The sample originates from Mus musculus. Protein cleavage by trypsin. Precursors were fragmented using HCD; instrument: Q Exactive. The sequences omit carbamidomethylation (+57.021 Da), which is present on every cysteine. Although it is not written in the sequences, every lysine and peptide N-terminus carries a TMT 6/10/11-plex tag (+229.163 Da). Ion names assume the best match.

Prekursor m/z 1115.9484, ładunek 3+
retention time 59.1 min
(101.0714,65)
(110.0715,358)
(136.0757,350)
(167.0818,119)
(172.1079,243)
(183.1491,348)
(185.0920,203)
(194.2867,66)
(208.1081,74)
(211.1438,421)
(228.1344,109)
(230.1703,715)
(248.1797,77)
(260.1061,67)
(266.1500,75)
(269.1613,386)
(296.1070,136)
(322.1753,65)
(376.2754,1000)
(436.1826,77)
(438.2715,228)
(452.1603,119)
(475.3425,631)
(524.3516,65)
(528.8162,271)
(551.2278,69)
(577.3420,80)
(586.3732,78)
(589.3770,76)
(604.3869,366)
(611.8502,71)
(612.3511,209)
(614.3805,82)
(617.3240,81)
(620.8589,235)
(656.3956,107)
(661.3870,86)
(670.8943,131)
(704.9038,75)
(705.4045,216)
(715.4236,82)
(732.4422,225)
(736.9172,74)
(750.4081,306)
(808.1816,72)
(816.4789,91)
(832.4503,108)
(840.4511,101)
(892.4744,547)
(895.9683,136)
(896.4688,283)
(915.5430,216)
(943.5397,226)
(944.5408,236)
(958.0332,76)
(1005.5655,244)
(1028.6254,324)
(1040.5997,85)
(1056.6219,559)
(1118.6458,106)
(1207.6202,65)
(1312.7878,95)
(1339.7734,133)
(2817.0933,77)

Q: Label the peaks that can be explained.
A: 101.0714 [Q immonium]; 136.0757 [Y immonium]; 167.0818 [internal PS-H2O]; 183.1491 [internal LP-CO]; 185.0920 [internal PS]; 211.1438 [internal LP]; 228.1344 [internal VQ]; 230.1703 [cleaved tag]; 260.1061 [internal VC]; 376.2754 [y1+]; 438.2715 [internal QPLV]; 452.1603 [internal CYQ]; 475.3425 [y2+]; 528.8162 [b7++]; 551.2278 [internal VCYQ]; 577.3420 [b8++]; 586.3732 [y3-H2O+]; 604.3869 [y3+]; 611.8502 [b9-H2O++]; 612.3511 [b9-NH3++]; 614.3805 [b3+]; 620.8589 [b9++]; 661.3870 [b10-H2O++]; 715.4236 [y4-NH3+]; 732.4422 [y4+]; 750.4081 [b11++]; 892.4744 [y5+]; 895.9683 [b13++]; 896.4688 [b13++ isotope]; 915.5430 [a6+]; 943.5397 [b6+]; 944.5408 [b6+ isotope]; 1005.5655 [y6+]; 1028.6254 [a7+]; 1056.6219 [b7+]; 1118.6458 [y7+]; 1339.7734 [b10+]

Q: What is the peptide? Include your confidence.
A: LRDETVLPSVCYQPLVQLLCQEVK
Match probability: 99%

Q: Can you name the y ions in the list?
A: y1, y2, y3, y4, y5, y6 and y7.

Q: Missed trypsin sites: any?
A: Total missed: 1 (after R2).

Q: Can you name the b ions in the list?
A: b3, b6, b7, b8, b9, b10, b11 and b13.

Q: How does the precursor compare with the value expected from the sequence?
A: Theoretical m/z 1115.9487; mass error -0.2 ppm.